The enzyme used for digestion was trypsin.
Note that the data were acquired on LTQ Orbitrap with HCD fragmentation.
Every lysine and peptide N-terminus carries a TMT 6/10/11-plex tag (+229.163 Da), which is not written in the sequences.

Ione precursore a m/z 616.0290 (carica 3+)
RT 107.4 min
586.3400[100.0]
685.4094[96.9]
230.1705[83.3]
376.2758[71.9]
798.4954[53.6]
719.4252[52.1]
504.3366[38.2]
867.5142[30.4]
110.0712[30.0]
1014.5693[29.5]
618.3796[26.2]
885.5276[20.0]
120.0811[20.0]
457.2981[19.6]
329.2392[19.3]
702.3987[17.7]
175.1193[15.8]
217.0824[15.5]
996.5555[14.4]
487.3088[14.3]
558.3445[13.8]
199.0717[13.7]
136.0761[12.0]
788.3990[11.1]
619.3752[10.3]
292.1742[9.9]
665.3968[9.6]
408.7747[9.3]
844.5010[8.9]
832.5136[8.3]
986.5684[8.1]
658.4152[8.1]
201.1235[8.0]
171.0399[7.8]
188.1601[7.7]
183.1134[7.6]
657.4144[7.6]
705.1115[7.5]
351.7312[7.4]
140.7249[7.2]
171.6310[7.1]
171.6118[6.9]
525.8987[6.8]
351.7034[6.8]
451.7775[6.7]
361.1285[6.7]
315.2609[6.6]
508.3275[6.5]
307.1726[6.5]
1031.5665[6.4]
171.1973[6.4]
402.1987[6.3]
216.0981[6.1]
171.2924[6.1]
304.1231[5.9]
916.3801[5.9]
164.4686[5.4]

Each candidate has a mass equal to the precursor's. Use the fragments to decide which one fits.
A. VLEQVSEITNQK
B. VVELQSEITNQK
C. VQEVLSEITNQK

Answer: C
Count of matched b and y ions: 9 for A, 9 for B and 12 for C.

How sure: 99%
Marked peaks:
183.1134  internal LS-H2O
199.0717  internal SE-H2O
201.1235  internal LS
216.0981  internal TN
217.0824  internal SE
230.1705  tag ion
329.2392  b1
351.7034  y4-NH3(2+)
376.2758  y1
457.2981  b2
487.3088  y2-NH3
504.3366  y2
558.3445  a3
586.3400  b3
618.3796  y3
657.4144  a4
685.4094  b4
702.3987  y4-NH3
719.4252  y4
798.4954  b5
832.5136  y5
867.5142  b6-H2O
885.5276  b6
986.5684  a7
996.5555  b7-H2O
1014.5693  b7
1031.5665  y7-NH3